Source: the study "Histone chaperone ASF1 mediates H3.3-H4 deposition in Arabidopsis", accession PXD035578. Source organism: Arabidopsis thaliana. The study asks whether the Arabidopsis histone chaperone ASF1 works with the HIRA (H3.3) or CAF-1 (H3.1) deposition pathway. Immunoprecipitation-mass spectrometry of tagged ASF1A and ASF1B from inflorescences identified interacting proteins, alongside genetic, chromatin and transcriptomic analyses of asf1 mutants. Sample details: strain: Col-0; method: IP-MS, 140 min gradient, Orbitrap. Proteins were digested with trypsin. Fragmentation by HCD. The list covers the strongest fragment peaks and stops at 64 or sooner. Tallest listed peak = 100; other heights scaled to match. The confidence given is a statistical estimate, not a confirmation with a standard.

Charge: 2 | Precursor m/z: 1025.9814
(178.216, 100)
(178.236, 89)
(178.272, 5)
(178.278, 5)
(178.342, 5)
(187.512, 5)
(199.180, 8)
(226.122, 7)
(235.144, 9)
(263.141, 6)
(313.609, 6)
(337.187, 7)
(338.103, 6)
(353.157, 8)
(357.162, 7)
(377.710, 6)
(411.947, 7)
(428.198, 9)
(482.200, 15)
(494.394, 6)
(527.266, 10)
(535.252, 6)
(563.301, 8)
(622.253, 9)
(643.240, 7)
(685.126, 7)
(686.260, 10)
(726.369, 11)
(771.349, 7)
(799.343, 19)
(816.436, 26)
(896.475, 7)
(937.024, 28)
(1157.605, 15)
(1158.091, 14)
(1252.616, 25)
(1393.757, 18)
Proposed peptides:
* (carb)-TAHEM(ox)GIPC(cam)VAVYSTIDK (0.35)
Precursor neutral mass: 2049.948 Da
Assigned peaks: {"353.16": "b3", "482.20": "b4", "563.30": "y5", "686.26": "b6", "726.37": "y6", "771.35": "a7", "799.34": "b7", "896.48": "y8", "1252.62": "y11"}